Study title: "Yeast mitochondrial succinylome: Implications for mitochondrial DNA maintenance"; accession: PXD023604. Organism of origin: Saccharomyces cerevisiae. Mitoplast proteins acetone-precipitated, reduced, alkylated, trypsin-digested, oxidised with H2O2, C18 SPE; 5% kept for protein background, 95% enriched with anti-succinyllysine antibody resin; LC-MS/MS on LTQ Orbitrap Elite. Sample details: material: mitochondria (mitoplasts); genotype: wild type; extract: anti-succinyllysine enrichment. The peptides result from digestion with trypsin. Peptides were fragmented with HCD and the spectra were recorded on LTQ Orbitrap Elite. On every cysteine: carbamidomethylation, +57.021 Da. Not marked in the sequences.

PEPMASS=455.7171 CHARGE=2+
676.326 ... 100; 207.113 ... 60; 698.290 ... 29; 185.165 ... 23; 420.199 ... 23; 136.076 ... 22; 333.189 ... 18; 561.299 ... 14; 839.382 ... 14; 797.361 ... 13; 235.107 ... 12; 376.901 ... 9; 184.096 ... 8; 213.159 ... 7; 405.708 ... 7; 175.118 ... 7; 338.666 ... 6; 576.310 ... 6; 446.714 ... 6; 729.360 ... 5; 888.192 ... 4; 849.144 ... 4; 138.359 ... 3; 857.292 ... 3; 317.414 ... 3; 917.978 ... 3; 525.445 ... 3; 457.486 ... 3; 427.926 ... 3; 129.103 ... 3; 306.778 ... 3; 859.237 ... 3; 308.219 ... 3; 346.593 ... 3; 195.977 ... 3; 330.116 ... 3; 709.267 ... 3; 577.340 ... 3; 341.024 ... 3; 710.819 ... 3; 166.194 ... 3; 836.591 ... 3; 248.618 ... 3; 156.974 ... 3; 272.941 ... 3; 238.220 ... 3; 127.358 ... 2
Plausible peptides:
- AYDK[Succinyl]SAR 0.98
Modifications: succinylation on K4 | Chemical formula: C38H59N11O15 | Calculated mass: 909.4192 Da | Error: +0.5 ppm | Matched intensity: 60% | Cleavages seen: 5 of 6 | Organism: Saccharomyces cerevisiae | Neutral mass: 909.420 Da | Residues whose order the peaks leave open: S5-A6
Ion assignments: 676.326 = y5; 207.113 = a2; 420.199 = y6²⁺; 136.076 = imm. Y; 333.189 = y3; 561.299 = y4; 839.382 = y6; 235.107 = b2; 175.118 = y1; 338.666 = y5²⁺; 446.714 = prec-H2O²⁺